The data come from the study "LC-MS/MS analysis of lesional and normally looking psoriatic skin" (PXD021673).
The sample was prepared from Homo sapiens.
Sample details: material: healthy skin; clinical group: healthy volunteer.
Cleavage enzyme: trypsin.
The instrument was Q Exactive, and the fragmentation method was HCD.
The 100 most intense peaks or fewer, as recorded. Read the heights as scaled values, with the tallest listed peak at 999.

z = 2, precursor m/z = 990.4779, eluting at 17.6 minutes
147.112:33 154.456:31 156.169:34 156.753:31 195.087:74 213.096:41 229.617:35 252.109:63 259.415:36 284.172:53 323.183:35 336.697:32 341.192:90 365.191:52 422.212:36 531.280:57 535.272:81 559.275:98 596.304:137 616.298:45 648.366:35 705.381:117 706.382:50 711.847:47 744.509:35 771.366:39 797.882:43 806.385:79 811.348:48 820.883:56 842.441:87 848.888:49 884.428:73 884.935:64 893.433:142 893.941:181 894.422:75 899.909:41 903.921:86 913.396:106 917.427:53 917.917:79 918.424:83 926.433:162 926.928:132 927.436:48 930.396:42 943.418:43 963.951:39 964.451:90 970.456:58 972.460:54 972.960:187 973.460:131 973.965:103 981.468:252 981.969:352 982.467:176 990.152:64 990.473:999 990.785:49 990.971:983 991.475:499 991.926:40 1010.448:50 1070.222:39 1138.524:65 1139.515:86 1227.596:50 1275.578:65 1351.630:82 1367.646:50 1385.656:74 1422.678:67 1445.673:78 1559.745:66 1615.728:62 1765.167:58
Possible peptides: {"GHGLGHGHEQQHGLGHGHK": "high"}
Chemical formula: C83H122N34O24; Calculated mass: 1978.9371 Da; Precursor mass error: +2.1 ppm; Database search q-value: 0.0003
Fragment ions: 147.112 y1; 284.172 y2; 341.192 y3; 535.272 y5; 648.366 y6; 705.381 y7; 842.441 y8; 1227.596 y11; 1615.728 y15; 893.433 y17++; 195.087 b2; 252.109 b3; 365.191 b4; 422.212 b5; 559.275 b6; 616.298 b7; 1010.448 b10; 1138.524 b11; 1275.578 b12; 1445.673 b14; 848.888 b17++; 917.427 b18++; 323.183 y3-H2O; 771.366 y14-NH3++; 884.428 y17-H2O++; 531.280 a6; 981.468 parent-H2O++; 981.969 parent-NH3++; 990.473 parent++; 706.382 y7 isotope; 884.935 y17-H2O++ isotope; 893.941 y17++ isotope; 982.467 parent-NH3++ isotope; 990.971 parent++ isotope; 991.475 parent++ 2nd isotope